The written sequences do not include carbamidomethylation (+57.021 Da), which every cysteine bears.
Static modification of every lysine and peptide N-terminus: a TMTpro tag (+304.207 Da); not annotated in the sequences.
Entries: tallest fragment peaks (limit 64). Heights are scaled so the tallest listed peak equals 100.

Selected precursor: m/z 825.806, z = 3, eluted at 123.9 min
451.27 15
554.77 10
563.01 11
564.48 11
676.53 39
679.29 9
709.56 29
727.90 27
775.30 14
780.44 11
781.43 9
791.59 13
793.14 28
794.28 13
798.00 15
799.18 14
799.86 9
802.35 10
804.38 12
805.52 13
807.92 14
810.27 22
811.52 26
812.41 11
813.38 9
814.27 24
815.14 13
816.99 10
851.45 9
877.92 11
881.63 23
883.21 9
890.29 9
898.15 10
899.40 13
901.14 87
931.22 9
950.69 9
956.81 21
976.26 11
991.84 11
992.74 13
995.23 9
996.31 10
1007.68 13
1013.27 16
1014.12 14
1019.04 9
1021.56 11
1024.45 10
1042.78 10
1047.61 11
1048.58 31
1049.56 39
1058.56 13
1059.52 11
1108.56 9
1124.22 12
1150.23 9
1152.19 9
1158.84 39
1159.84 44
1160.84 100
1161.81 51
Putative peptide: SGKPPINDMFTDLK - strong, 90%
Modifications: only the fixed ones | Chemical formula: C93[13C]21H186N20[15N]6O31S | Bonds covered: 8 of 13 | From protein: Utrophin (UTRN, P46939) | Protein's organism: Homo sapiens | Residues whose order the peaks leave open: P4-D8, M9-F10
Peaks accounted for: 451.27 y1 | 564.48 y2 | 679.29 y3 | 780.44 y4 | 1058.56 y6 | 798.00 y11 2+ | 676.53 y12 3+ | 1042.78 y13 2+ | 881.63 b3 | 709.56 b8 2+ | 956.81 b12 2+ | 1013.27 b13 2+ | 1059.52 y6 M+1

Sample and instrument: Material from Homo sapiens was analysed. Experimental condition: strain: HEK293A; material: cells; extract: streptavidin pulldown of biotinylated proteins; multiplexed conditions: Galphaq(Q209L)-TurboID, Galphaq(wild type)-TurboID, TurboID-CaaX control. Proteins were proteolysed with trypsin. Acquisition details: instrument Orbitrap Fusion, fragmentation CID. MS2 resolution: low (0.5 m/z tolerance).